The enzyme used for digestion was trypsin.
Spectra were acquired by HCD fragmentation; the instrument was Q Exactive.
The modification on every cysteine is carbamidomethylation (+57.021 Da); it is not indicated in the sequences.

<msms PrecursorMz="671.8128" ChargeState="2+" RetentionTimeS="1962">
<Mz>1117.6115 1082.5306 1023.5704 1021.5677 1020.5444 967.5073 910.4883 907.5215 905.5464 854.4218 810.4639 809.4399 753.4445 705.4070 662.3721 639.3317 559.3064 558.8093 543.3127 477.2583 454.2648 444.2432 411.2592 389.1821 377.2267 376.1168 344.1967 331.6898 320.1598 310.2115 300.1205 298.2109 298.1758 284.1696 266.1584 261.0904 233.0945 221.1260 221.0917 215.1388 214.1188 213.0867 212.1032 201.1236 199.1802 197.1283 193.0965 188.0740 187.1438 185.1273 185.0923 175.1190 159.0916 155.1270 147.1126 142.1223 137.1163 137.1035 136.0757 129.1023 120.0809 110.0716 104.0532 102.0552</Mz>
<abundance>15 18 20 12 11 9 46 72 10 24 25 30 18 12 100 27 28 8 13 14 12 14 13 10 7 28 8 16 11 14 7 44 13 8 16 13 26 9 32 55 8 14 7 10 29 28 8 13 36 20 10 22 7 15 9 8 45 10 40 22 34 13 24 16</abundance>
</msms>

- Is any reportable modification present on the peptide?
  Yes. To be listed: a heavy SILAC label on R11.

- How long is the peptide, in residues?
  Number of residues: 11.

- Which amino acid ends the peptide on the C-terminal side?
  Arginine, written R.

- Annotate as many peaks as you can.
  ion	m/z
y1 +R[Label:13C(6)15N(4)]	185.1273
y2 +I	298.2109
y5 +PED	639.3317
y7 +TN	854.4218
y8 +L	967.5073
y9 +D	1082.5306
b2 +ME	261.0904
b3 +D	376.1168
a2	233.0945
immonium E	102.0552
immonium M	104.0532

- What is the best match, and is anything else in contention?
  1. MEDLTNPEDIR[Label:13C(6)15N(4)]: 0.99

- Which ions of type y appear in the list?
  y1, y2, y5, y7, y8 and y9.

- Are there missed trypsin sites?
  Missed cleavages: none.

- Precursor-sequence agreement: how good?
  m/z (calc) = 671.8128; error = 0.0 ppm.

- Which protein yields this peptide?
  Ribosome biogenesis protein BMS1 homolog (BMS1, Q14692), residues 261 to 271.